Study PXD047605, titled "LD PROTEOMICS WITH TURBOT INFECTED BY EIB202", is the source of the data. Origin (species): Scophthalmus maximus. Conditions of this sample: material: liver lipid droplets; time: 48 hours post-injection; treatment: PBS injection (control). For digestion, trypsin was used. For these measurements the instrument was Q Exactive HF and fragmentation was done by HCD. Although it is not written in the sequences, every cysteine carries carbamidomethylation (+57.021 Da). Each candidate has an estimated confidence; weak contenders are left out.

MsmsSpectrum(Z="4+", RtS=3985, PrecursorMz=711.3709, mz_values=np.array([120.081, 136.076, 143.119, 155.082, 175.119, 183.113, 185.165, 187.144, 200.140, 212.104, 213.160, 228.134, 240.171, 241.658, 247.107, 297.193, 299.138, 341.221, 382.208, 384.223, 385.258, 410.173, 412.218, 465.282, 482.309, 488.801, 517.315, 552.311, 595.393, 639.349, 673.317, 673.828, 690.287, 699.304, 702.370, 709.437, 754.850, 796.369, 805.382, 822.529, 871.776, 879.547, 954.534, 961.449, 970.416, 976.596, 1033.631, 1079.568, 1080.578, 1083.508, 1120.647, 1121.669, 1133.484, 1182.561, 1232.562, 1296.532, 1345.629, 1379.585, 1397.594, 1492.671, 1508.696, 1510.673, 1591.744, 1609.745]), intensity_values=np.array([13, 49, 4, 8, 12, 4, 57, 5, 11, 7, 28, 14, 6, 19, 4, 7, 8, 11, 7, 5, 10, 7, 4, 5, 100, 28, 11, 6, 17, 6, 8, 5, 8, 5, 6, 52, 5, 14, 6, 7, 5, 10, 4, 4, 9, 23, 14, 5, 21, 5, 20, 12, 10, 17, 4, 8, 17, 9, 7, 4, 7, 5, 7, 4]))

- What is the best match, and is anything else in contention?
  - IVSDSEVTHDVYYTISGPGINLPPIR	very high

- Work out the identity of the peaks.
  136.076 imm. Y; 155.082 internal GP; 175.119 y(1)+; 185.165 a(2)+; 200.140 internal IN-CO; 212.104 internal GPG; 213.160 b(2)+; 228.134 internal IN; 241.658 y(4)++; 299.138 internal SGPG; 341.221 internal INL; 382.208 internal PGIN; 385.258 y(3)+; 465.282 y(4)-NH3+; 482.309 y(4)+; 488.801 y(9)++; 517.315 y(10)++; 552.311 y(11)-NH3++; 595.393 y(5)+; 673.317 b(12)++; 709.437 y(6)+; 754.850 b(13)++; 796.369 b(14)-H2O++; 805.382 b(14)++; 822.529 y(7)+; 879.547 y(8)+; 976.596 y(9)+; 1033.631 y(10)+; 1083.508 b(10)+; 1120.647 y(11)+; 1182.561 b(11)+; 1345.629 b(12)+; 1508.696 b(13)+; 1591.744 b(14)-H2O+; 1609.745 b(14)+

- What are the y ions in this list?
  y1, y3, y4, y5, y6, y7, y8, y9, y10 and y11.

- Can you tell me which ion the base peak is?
  m/z 482.309: y(4)+, the last 4 residues (PPIR), charge 1+.

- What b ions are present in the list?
  b2, b10, b11, b12, b13 and b14.

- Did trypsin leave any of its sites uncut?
  None present.